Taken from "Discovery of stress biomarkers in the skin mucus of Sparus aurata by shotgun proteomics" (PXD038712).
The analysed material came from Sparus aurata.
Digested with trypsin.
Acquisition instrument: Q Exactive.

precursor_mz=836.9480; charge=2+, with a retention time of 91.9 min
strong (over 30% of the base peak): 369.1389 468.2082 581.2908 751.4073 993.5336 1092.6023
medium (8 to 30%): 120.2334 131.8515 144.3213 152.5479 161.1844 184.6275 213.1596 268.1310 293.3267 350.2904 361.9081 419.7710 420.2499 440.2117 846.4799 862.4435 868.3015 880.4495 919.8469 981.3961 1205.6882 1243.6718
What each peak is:
213.16 → internal-VL
369.14 → b3
440.21 → a4
468.21 → b4
581.29 → b5
751.41 → y6
862.44 → y7-18
880.45 → y7
993.53 → y8
1092.60 → y9
1205.69 → y10
Proposed sequence: [-17.0265]-QEQVLVLEPQHELK (confidence 0.90)
Modified residues: cyclisation to pyroglutamate on the N-terminus
Explained intensity: 65%
Bond coverage: 6 of 13
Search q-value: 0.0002
From protein: VAMP associated protein B and C (VAPB, A0A671VWK3)
Position in protein: 4-17
Protein's organism: Sparus aurata